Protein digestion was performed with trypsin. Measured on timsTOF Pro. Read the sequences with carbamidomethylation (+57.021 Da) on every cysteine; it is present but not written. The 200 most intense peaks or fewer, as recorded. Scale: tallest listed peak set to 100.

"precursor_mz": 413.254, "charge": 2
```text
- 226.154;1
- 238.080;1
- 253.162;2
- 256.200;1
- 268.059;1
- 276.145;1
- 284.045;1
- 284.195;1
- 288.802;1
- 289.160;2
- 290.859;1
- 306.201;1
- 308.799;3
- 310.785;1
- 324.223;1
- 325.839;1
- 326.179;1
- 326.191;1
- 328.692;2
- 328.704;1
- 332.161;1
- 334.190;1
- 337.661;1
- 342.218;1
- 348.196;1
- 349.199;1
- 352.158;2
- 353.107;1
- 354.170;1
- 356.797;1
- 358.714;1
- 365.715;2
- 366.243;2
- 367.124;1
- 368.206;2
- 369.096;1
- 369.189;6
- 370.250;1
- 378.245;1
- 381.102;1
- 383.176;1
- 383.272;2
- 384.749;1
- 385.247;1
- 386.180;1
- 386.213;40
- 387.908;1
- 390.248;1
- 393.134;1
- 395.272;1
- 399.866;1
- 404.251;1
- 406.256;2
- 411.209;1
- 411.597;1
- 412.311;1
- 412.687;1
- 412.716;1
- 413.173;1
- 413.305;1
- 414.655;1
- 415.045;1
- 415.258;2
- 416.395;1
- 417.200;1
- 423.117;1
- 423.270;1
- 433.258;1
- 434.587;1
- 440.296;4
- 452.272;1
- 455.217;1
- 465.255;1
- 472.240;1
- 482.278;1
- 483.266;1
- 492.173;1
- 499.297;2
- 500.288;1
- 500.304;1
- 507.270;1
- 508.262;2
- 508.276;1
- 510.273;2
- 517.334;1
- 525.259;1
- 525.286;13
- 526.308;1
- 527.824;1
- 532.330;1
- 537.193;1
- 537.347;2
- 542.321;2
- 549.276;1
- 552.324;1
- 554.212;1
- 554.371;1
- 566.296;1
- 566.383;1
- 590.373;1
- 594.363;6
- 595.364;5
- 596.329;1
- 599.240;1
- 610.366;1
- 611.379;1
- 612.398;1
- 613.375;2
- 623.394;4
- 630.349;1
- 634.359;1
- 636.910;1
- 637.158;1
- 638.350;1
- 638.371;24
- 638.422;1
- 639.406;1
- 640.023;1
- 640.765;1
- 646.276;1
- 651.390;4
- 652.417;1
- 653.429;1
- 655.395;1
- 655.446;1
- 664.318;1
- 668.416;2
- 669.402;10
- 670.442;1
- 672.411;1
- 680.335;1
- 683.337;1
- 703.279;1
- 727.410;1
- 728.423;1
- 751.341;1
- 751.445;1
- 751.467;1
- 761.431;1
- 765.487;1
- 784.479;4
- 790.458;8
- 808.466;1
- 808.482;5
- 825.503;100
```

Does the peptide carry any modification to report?
No, none to report.

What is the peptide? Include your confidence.
GLLRPGGR 99%

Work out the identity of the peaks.
mz,ion
825.50,precursor
386.21,y(4)
638.37,y(6)-17
525.29,y(5)-17
594.36,b(6)
369.19,y(4)-17
595.36,b(6) isotope
440.30,b(4)
651.39,b(7)
623.39,a(7)
383.27,internal-LLR
289.16,y(3)
537.35,b(5)
655.40,y(6)
634.36,b(7)-17
256.20,a(3)
404.25,precursor-18^2
284.20,b(3)
423.27,b(4)-17
751.45,y(7)-17

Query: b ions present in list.
b3, b4, b5, b6 and b7.

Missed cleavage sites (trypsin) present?
Zero.